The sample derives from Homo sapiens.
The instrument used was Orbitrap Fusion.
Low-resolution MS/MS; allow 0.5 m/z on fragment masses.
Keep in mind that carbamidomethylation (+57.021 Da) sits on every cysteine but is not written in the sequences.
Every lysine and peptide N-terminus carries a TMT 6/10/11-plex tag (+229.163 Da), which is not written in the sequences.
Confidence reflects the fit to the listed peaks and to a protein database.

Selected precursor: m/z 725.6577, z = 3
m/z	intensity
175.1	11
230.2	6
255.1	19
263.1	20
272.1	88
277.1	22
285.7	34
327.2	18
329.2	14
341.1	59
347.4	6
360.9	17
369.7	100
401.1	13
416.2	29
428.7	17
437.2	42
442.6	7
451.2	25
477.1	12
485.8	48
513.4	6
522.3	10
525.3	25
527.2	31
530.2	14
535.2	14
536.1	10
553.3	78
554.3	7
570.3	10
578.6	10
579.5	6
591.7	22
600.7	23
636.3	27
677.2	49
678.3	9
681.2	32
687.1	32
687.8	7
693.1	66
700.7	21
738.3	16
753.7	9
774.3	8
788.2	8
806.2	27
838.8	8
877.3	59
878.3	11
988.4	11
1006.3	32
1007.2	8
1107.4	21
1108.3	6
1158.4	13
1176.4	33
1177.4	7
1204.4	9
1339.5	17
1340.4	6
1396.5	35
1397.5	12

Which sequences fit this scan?
VSHQGYS[+79.9663]TEAEFEEPR
Match confidence: 90%
Competing matches: VSHQGYST[+79.9663]EAEFEEPR [5%]
The fragments leave the site open.

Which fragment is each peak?
y1 at 175.1; y2 at 272.1; y3 at 401.1; y4 at 530.2; y5 at 677.2; y6 at 806.2; y7 at 877.3; y8 at 1006.3; y9 at 1107.4; b1 at 329.2; b2 at 416.2; b3 at 553.3; b3(2+) at 277.1; b4 at 681.2; b4(2+) at 341.1; b5 at 738.3; b5(2+) at 369.7; b6(2+) at 451.2; y2-NH3 at 255.1; y6-H2O at 788.2; y8-H2O at 988.4; y10-H3PO4 at 1176.4; y11-H3PO4 at 1339.5; b7-H3PO4(2+) at 485.8; b9-H3PO4(2+) at 600.7; b10-H3PO4(2+) at 636.3; b11-H3PO4(2+) at 700.7; b12-H3PO4(2+) at 774.3; b13-H3PO4(2+) at 838.8; a3 at 525.3; b3-H2O or b7(2+) at 535.2; precursor-H3PO4(3+) at 693.1; y5 isotope at 678.3; y7 isotope at 878.3; y8 isotope at 1007.2; y9 isotope at 1108.3; y10-H3PO4 isotope at 1177.4; y11-H3PO4 isotope at 1340.4

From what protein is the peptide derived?
Alpha-2-macroglobulin receptor-associated protein (LRPAP1, P30533), residues 241 to 256.